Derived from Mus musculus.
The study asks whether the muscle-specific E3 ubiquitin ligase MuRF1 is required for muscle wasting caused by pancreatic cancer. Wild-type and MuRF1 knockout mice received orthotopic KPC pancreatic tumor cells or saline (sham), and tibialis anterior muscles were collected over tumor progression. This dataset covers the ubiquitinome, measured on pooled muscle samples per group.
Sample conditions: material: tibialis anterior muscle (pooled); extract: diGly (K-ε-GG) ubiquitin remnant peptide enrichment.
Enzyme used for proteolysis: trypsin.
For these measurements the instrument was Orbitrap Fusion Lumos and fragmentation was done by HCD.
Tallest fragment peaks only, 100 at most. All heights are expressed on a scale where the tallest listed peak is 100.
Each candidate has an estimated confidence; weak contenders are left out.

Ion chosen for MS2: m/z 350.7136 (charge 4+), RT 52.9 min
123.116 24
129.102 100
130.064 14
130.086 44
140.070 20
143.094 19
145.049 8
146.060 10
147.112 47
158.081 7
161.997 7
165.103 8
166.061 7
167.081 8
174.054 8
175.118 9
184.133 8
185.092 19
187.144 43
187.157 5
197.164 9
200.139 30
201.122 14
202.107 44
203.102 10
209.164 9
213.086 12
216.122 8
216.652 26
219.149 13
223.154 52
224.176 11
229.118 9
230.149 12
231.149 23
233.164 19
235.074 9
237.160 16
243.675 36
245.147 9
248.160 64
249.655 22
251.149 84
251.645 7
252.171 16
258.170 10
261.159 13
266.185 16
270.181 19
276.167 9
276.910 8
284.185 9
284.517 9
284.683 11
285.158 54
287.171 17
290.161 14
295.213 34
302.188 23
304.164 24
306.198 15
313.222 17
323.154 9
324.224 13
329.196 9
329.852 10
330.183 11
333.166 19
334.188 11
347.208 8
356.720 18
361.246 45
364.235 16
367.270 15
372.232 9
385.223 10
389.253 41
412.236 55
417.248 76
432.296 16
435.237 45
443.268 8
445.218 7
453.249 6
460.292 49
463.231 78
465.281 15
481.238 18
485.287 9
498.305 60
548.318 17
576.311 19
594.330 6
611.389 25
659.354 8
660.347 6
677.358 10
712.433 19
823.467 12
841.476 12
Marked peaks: 147.11 [y_1] | 248.16 [y_2] | 361.25 [y_3] | 498.31 [y_4] | 249.66 [y_4²⁺] | 611.39 [y_5] | 306.20 [y_5²⁺] | 712.43 [y_6] | 356.72 [y_6²⁺] | 841.48 [y_7] | 200.14 [b_2] | 313.22 [b_3] | 460.29 [b_4] | 347.21 [b_9³⁺] | 129.10 [y_1-H2O] | 130.09 [y_1-NH3] | 230.15 [y_2-H2O] | 823.47 [y_7-H2O] | 412.24 [y_7-H2O²⁺] | 295.21 [b_3-H2O] | 443.27 [b_4-NH3] | 432.30 [a_4] | 364.24 [int LHI] | 389.25 [int KLF] | 465.28 [int TLHI] | 481.24 [int ETLH]
Peptide call: AKLFVETLHITK
Confidence: 99%
Elemental formula: C66H110N16O17; Calculated monoisotopic mass: 1398.8235 Da; Backbone bonds with an ion: 10 of 11; Protein: Titin (Ttn, A2ASS6); Observed mass: 1398.825 Da